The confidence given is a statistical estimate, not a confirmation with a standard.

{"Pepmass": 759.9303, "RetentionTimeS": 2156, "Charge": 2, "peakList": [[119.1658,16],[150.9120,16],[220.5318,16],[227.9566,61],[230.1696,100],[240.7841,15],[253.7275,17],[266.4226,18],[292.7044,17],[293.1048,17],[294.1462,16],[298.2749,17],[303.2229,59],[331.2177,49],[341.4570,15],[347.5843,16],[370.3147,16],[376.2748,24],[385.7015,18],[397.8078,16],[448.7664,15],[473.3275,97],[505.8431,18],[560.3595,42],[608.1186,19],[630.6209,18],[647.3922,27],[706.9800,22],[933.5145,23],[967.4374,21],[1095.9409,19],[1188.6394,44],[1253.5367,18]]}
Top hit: (+229.16)-TPGTTGQSSPK(+229.16), probability 99%
Modifications: a TMT 6/10/11-plex tag on the N-terminus and a TMT 6/10/11-plex tag on K11 | Bonds covered: 6 of 10 | Protein: Dynein light intermediate chain (Dlic, Q9VZ20) | Measured neutral mass: 1517.846 Da | Order not fixed by the main ion series: P2-T4, T5-Q7
Identified fragments: cleaved tag at 230.1696 | a1 at 303.2229 | b1 at 331.2177 | y1 at 376.2748 | y2 at 473.3275 | y3 at 560.3595 | y4 at 647.3922 | y7 at 933.5145 | y10 at 1188.6394

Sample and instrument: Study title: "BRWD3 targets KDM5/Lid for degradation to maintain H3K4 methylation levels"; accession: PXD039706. Species of origin: Drosophila melanogaster. Sample details: material: embryos; time: 18-24 h after egg laying; extract: anti-HA immunoprecipitation; mixed conditions: BRWD3-HA IP and Oregon-R control IP, 3 replicates each. The sample was digested using trypsin. Fragment spectra were generated by HCD and measured on Orbitrap Fusion.